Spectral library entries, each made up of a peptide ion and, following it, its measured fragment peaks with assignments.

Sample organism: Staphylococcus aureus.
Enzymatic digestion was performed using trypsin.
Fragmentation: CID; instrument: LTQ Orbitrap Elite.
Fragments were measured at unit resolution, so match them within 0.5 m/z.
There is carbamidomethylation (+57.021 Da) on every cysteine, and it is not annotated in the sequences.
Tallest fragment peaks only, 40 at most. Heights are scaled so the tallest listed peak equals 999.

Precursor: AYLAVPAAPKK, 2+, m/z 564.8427
207.0  44 [a2]; 235.1  85 [b2]; 348.3  100 [b3];
372.4  50 [y3]; 405.3  44; 419.3  172 [b4];
420.4  43 [b4 isotope]; 447.9  73 [y9^2]; 463.6  41;
472.3  193; 473.1  120; 490.3  165;
512.8  49; 518.3  265 [b5]; 519.3  73 [b5 isotope];
524.6  45; 529.0  220; 529.8  254;
534.9  999; 535.9  185; 541.1  50;
542.7  61; 546.5  146; 547.4  108;
549.4  69; 555.6  284; 556.6  51;
558.2  41; 611.4  816 [y6]; 612.4  143 [y6 isotope];
710.4  149 [y7]; 711.5  66 [y7 isotope]; 780.5  52;
781.5  233 [y8]; 782.6  54 [y8 isotope]; 815.4  116;
816.5  59; 894.6  111 [y9]; 943.7  50;
944.8  55
P(correct): 99%